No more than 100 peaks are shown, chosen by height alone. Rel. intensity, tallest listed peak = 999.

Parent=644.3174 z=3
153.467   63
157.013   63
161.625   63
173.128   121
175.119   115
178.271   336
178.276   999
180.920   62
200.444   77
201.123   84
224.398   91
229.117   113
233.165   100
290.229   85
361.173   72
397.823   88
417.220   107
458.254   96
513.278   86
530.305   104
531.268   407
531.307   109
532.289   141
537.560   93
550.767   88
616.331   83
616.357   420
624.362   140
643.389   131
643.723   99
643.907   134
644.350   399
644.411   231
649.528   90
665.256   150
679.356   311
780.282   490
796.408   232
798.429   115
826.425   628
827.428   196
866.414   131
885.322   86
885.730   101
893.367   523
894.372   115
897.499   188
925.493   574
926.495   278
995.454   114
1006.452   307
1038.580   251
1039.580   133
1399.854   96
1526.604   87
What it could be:
* RFDLFFVILDDC[Carbamidomethyl]NEK, 0.99
Mass error: +0.5 ppm
Matched intensity: 42%
Protein's organism: Saccharomyces cerevisiae
Observed mass: 1929.930 Da
Order taken from the database: R1-L4, D11-K15
Peak annotations: [(532.289, "b4"), (665.256, "y5"), (679.356, "b5"), (780.282, "y6"), (798.429, "a6"), (826.425, "b6"), (827.428, "b6 13C"), (893.367, "y7"), (894.372, "y7 13C"), (897.499, "a7"), (925.493, "b7"), (926.495, "b7 13C"), (1006.452, "y8"), (1038.580, "b8"), (1039.580, "b8 13C")]

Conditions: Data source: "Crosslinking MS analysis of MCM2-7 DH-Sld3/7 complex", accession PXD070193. The biological material was derived from Saccharomyces cerevisiae. Crosslinking mass spectrometry was used to check the 3D organisation of the phosphorylated MCM2-7 double hexamer bound to Sld3-Sld7, especially the flexible Sld3/7 regions, in support of cryo-EM models. A single BS3-crosslinked preparation was digested and fractionated by size exclusion chromatography, and each fraction was analysed by LC-MS/MS, with some fractions injected twice. Experimental condition: run type: fraction series; material: purified MCM2-7 double hexamer-Sld3/Sld7 protein complex; treatment: BS3 crosslinking; dose: 5 mM BS3; extract: tryptic peptides, size exclusion enriched crosslinked peptides; fraction: SEC fraction 9. The proteins underwent trypsin digestion. The mass spectrometer was Orbitrap Fusion Lumos.